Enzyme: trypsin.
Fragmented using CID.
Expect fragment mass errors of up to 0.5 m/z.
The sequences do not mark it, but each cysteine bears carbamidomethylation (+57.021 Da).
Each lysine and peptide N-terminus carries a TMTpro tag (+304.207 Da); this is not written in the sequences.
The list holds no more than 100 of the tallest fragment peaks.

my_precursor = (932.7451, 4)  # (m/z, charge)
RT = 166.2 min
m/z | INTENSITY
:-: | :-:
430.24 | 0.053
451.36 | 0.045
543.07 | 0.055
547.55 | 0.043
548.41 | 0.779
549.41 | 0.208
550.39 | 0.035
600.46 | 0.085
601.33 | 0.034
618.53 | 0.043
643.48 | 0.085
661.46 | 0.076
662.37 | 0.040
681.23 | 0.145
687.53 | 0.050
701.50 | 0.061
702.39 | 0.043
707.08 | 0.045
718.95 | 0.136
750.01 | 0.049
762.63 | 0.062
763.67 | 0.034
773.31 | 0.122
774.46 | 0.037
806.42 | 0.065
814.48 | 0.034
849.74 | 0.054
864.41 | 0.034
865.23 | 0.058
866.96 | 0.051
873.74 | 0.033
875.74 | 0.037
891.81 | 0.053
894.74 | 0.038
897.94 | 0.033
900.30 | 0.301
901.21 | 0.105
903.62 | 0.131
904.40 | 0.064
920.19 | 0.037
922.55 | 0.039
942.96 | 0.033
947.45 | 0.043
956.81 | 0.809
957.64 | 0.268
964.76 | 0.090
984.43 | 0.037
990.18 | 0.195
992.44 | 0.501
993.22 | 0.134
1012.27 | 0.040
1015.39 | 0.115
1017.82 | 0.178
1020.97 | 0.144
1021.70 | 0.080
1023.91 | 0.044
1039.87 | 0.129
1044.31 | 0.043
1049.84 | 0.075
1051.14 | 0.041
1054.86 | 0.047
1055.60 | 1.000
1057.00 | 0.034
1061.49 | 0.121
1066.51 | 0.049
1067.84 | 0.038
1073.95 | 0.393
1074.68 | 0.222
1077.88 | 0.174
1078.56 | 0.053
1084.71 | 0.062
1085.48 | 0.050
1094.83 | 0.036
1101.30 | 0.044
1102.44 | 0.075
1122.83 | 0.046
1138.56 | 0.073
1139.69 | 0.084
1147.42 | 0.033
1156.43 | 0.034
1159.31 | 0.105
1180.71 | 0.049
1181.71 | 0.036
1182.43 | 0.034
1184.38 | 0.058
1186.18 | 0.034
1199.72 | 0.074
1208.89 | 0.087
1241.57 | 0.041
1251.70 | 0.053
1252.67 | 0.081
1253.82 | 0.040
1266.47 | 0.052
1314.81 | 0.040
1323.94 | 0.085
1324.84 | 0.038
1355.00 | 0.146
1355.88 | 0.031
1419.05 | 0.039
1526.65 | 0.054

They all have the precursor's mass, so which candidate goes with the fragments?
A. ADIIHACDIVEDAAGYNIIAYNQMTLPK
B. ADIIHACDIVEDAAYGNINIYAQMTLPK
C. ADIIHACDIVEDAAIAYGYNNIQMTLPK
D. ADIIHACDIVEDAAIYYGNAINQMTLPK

C, that is, ADIIHACDIVEDAAIAYGYNNIQMTLPK.

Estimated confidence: 0.99
Assigned peaks: y1 451.36, y2 548.41, y3 661.46, y4 762.63, y6 1021.70, b14^2+ 900.30, b15^2+ 956.81, b16^2+ 992.44, b17^2+ 1073.95, y3-H2O 643.48, y2 M+1 549.41, y3 M+1 662.37, y4 M+1 763.67